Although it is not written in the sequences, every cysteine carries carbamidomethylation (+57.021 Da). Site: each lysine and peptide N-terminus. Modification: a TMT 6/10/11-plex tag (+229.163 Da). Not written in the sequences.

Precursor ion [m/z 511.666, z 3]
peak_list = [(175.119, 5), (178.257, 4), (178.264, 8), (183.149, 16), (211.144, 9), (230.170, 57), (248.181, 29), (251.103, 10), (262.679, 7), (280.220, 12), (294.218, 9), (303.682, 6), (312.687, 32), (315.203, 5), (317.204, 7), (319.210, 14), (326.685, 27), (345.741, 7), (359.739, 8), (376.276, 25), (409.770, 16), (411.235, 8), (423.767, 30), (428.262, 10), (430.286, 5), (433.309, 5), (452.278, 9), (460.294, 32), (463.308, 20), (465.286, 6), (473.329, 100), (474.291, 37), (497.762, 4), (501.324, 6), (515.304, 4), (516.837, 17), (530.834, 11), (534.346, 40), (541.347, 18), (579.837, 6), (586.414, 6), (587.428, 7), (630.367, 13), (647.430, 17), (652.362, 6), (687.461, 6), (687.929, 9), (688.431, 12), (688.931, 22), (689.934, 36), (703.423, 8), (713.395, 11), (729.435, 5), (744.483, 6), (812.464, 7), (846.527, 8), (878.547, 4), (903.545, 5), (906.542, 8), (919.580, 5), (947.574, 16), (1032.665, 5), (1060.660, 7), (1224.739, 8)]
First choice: KMQTIPK - very strong, 99%
PTMs: only the fixed ones; Calculated mass: 1531.9729 Da; Explained intensity: 37%; Bonds covered: 6 of 6; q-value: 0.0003; Stretches of unproven order: none
Fragment assignments: 473.329 y2, 230.170 intact tag, 474.291 b4^2, 423.767 b3^2, 376.276 y1, 947.574 b4, 530.834 b5^2, 294.218 b1^2, 359.739 b2^2, 846.527 b3, 1060.660 b5, 587.428 b1, 687.461 y4, 586.414 y3, 465.286 b4-H2O^2, 919.580 a4, 1032.665 a5

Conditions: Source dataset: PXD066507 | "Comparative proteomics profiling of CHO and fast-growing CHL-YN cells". Sample origin: Cricetulus griseus. The study compares the proteomes of antibody-producing Chinese hamster lung (CHL-YN) cells, antibody-producing CHO-K1 cells and Chinese hamster lung tissue. The aim is to find which features of the fast-growing CHL-YN host come from the tissue and which are unique to the cell line. Biological triplicates of each group were TMT10plex-labelled, pooled and fractionated into 24 fractions, so each run holds all groups. Experimental condition: tmt channels: CHO-K1-IgG cells, CHL-YN-IgG cells, lung tissue (triplicates); fraction: 23. The proteins were cleaved with trypsin. MS2 spectra: HCD, acquired on Orbitrap Fusion Lumos.